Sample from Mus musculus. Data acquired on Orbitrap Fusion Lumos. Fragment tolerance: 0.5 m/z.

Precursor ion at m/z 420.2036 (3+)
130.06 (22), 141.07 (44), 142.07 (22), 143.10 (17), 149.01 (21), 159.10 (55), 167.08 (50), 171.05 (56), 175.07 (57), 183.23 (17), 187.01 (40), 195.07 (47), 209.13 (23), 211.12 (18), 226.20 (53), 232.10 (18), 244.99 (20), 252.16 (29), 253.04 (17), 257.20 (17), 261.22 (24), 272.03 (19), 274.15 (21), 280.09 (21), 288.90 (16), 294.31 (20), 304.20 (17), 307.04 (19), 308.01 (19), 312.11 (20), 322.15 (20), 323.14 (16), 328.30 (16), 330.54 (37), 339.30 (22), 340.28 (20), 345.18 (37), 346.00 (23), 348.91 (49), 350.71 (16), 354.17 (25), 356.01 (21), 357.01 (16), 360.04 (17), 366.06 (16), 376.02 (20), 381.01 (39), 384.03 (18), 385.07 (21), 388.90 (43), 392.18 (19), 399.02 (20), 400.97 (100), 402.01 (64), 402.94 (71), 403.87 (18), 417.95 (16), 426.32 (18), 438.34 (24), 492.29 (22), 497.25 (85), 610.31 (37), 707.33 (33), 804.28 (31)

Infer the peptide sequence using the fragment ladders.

Precursor record: m/z 420.2036 | charge 3+ | neutral mass 1257.589 Da.

Take water plus a proton (19.018) as the start and read the y series from the C-terminus:
y1 175.07: +156.05 = R
y2 312.11: +137.04 = H
y3 426.32: +114.21 = N
y4 497.25: +70.93 = A
y5 610.31: +113.06 = L/I
y6 707.33: +97.02 = P
Last y ion to whole peptide (MH+): 551.27 = an unassigned stretch

The b ladder begins at 1.007 (a proton) and is read from the N-terminus:
b(n) 187.01: +186.00 = a gap that fits W, or A + D, or E + G, or S + V (order open)
b(n) 385.07: +198.06 = a gap that fits P + T, or V + V (order open)

Given the precursor mass, the b ion at 385.07 and the y ion at 707.33 break bonds that are 167.20 apart: an unassigned stretch

Reading, N- to C-terminus: (186.00 Da)(198.06 Da)(167.20 Da)PLANHR (unresolved stretches are given as masses). Leu and Ile weigh the same, so both are written L.

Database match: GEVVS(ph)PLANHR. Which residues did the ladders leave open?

186.00: GE, 186.064 by calculation
198.06: VV, 198.137 by calculation
167.20: S(ph), 166.998 by calculation
The whole peptide comes to 1257.587 Da, against 1257.589 measured.

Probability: 0.99
Matched peaks: 159.10 a2, 175.07 y1, 187.01 b2, 312.11 y2, 354.17 y6^2, 385.07 b4, 388.90 y7-H3PO4^2, 426.32 y3, 497.25 y4, 610.31 y5, 707.33 y6